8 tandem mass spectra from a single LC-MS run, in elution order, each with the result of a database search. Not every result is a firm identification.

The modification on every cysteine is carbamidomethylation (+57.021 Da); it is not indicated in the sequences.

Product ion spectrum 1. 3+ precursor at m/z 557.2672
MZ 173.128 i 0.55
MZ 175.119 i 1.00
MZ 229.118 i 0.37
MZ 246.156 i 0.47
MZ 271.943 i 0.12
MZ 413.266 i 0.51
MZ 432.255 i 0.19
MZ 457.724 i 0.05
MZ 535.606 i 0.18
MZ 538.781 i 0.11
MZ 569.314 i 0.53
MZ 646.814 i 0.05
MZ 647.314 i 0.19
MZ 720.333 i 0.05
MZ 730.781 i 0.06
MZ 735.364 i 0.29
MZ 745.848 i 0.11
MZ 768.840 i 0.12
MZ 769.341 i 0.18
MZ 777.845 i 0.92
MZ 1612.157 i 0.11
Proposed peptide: IDM[+15.9949]SEYSEKHSVAR isolated at M+2
Match confidence: firm
Modified residues: oxidation on M3; Measured neutral mass: 1668.780 Da (M+2 peak)
Identified fragments: y1 at 175.119, b2 at 229.118, y2 at 246.156, y4 at 432.255, y9^2 at 538.781, y5 at 569.314, y11^2 at 646.814, y11^2 M+1 at 647.314, y12^2 at 720.333, y13-CH4SO^2 at 745.848, y13-H2O^2 at 768.840, y13-H2O^2 M+1 at 769.341, y13^2 at 777.845

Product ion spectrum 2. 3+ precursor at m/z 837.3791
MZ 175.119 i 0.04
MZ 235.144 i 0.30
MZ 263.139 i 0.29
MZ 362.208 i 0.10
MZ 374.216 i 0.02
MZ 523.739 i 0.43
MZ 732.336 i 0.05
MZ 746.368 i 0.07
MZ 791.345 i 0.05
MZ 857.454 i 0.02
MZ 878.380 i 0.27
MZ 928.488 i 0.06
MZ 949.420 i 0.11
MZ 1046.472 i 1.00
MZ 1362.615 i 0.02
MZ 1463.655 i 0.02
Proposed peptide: YVVVSHTAGSSCNTPASCQ[+0.9840]QQAR isolated at M+1
Match confidence: good
Modified residues: deamidation on Q19; Measured neutral mass: 2509.115 Da (M+1 peak)
Identified fragments: y1 at 175.119, a2 at 235.144, b2 at 263.139, b3 at 362.208, y3 at 374.216, y9^2 at 523.739, b14^2 at 732.336, y6 at 791.345, b8 at 857.454, y7 at 878.380, y8 at 949.420, y9 at 1046.472, b13 at 1362.615, b14 at 1463.655

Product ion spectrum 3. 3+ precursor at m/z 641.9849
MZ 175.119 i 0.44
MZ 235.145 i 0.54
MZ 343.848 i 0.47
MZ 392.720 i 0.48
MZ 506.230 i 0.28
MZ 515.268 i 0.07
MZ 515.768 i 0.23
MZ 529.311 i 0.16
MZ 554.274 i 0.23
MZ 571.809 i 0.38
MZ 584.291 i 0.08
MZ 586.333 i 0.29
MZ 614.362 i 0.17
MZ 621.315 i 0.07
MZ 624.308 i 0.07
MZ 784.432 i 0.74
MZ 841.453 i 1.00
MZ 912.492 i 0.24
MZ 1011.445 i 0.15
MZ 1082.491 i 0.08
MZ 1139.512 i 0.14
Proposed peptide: not identified
Measured neutral mass: 1922.933 Da

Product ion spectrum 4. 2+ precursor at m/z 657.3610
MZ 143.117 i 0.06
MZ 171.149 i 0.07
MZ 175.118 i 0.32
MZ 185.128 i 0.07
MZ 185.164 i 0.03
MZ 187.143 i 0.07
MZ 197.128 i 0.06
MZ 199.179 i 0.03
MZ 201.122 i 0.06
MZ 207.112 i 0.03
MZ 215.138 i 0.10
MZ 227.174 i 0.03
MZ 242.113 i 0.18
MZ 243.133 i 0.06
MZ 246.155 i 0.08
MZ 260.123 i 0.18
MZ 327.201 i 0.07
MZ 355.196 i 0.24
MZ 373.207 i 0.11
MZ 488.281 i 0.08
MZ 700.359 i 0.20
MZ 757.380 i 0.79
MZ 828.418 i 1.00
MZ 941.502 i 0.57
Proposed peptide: TGTILAGPDIQ[+0.9840]AR
Match confidence: good
Modified residues: deamidation on Q11; Precursor error: +6.7 ppm; Measured neutral mass: 1312.707 Da
Identified fragments: y1 at 175.118, internal-LA at 185.128, internal-TI-CO at 187.143, internal-TI-H2O at 197.128, internal-IL-CO at 199.179, internal-TI at 215.138, internal-IL at 227.174, b3-H2O at 242.113, internal-IQ[+0.9840] at 243.133, y2 at 246.155, b3 at 260.123, b4-H2O at 355.196, b4 at 373.207, y4 at 488.281, y6 at 700.359, y7 at 757.380, y8 at 828.418, y9 at 941.502

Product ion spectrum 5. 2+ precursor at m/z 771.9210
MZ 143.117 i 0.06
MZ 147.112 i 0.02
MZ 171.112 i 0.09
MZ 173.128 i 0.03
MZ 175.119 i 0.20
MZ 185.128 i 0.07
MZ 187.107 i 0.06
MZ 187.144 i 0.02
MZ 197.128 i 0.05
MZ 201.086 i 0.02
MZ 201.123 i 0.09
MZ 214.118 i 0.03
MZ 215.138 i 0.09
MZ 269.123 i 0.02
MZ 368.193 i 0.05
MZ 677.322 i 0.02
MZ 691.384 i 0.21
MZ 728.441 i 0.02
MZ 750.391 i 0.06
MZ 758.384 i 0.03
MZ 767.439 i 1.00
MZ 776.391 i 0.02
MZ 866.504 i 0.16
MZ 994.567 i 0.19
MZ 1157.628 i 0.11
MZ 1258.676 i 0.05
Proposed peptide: VGGATYQVPVEVRPA
Match confidence: firm
Modified residues: none; Precursor error: +4.7 ppm; Measured neutral mass: 1541.827 Da
Identified fragments: y2 at 187.107, internal-VP at 197.128, b3 at 214.118, b5-H2O at 368.193, b7 at 677.322, b8-H2O at 758.384, y7 at 767.439, b8 at 776.391, y8 at 866.504, y9 at 994.567, y10 at 1157.628, y11 at 1258.676

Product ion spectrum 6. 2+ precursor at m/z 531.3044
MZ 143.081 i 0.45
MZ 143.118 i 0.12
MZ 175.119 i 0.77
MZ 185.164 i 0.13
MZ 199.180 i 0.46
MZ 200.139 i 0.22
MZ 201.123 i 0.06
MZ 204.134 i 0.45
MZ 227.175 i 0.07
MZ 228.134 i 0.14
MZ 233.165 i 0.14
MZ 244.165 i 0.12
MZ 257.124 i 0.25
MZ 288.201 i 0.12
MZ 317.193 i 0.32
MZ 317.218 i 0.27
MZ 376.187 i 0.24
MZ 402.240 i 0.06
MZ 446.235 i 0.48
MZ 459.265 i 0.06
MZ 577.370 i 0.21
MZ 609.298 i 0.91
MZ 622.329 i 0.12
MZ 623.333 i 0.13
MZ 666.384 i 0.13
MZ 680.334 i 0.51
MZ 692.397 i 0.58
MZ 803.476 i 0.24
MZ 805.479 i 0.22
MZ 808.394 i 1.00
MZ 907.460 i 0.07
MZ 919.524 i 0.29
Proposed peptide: AANLN[+0.9840]FLIGK
Match confidence: firm
Modified residues: deamidation on N5; Precursor error: +2.4 ppm; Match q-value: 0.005; Measured neutral mass: 1060.594 Da
Identified fragments: b2 at 143.081, y2 at 204.134, b3 at 257.124, y3 at 317.218, internal-LN[+0.9840]F at 376.187, y5 at 577.370, y6 at 692.397, y7 at 805.479, y8 at 919.524

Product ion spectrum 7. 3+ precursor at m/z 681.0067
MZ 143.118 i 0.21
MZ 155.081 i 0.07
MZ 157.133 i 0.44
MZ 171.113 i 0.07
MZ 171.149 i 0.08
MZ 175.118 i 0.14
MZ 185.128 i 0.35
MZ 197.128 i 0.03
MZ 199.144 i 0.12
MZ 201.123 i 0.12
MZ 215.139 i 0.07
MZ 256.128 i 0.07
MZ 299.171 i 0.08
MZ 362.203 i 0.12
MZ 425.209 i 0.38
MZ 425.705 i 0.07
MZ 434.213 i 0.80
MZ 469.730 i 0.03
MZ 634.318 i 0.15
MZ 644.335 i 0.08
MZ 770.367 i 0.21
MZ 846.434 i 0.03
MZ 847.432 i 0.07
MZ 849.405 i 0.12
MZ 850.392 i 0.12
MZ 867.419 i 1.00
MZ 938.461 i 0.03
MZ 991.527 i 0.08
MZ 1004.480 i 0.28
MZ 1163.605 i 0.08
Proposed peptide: AINPEAGFFGVAPGTSYKTN
Match confidence: good
Modified residues: none; Precursor error: +1.5 ppm; Measured neutral mass: 2039.998 Da
Identified fragments: internal-VA-CO at 143.118, internal-PG at 155.081, a2 at 157.133, internal-VA at 171.113, b2 at 185.128, internal-PGT at 256.128, b3 at 299.171, y3 at 362.203, y8-H2O^2 at 425.209, y8-H2O^2 M+1 at 425.705, y8^2 at 434.213, y9^2 at 469.730, internal-PGTSYK at 634.318, y7 at 770.367, y8-H2O at 849.405, y8-NH3 at 850.392, y8 at 867.419, y9 at 938.461, b10 at 1004.480

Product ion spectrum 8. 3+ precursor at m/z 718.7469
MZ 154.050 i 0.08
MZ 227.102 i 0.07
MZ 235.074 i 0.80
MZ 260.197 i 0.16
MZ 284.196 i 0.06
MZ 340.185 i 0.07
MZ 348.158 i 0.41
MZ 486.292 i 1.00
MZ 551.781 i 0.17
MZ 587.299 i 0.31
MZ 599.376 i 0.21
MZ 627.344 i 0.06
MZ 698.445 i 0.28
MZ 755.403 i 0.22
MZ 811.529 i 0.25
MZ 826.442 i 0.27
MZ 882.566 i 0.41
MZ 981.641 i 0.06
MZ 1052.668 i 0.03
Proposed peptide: SM[+15.9949]IPTKTGAAQAVALVIPELK
Match confidence: firm
Modified residues: oxidation on M2; Precursor error: +2.7 ppm; Measured neutral mass: 2153.219 Da
Identified fragments: internal-PE at 227.102, b2 at 235.074, y2 at 260.197, internal-VAL at 284.196, internal-IPE at 340.185, b3 at 348.158, y4 at 486.292, b11^2 at 551.781, b12^2 at 587.299, y5 at 599.376, y6 at 698.445, y7 at 811.529, y8 at 882.566, y9 at 981.641, y10 at 1052.668

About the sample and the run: Sample conditions: organism: Homo sapiens; material: dental calculus (ancient). Proteins were proteolysed with trypsin. The peptides were measured on Q Exactive HF.